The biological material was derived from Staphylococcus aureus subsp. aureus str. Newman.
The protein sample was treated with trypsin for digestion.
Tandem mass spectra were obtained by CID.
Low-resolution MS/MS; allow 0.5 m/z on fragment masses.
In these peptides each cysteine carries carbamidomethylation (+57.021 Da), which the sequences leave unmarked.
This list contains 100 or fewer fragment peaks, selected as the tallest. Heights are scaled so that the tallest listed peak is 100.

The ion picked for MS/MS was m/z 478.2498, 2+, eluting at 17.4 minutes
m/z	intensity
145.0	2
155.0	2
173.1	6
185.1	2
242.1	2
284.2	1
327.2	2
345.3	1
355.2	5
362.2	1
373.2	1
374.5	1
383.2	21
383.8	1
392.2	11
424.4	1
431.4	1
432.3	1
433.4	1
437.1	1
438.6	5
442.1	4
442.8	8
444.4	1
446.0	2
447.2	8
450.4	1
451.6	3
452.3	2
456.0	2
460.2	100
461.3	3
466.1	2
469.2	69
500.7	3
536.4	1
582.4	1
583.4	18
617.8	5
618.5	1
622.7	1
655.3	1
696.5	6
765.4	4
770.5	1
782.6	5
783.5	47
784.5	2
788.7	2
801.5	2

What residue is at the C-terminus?
K (lysine).

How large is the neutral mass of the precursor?
954.485 Da, i.e. (m/z − 1.00728) × 2.

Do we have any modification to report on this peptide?
Modified: yes (a heavy SILAC label on K9).

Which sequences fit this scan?
ATSINNAEK[Label:13C(6)15N(2)], almost certain

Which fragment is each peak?
583.4,y5
696.5,y6
783.5,y7
392.2,y7^2
442.8,y8^2
173.1,b2
765.4,y7-H2O
383.2,y7-H2O^2
242.1,b3-H2O

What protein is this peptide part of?
FMN-dependent NADH:quinone oxidoreductase (azoR, Q932K5), residues 195 to 203.

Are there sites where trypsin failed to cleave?
None were missed.

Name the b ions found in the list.
b2.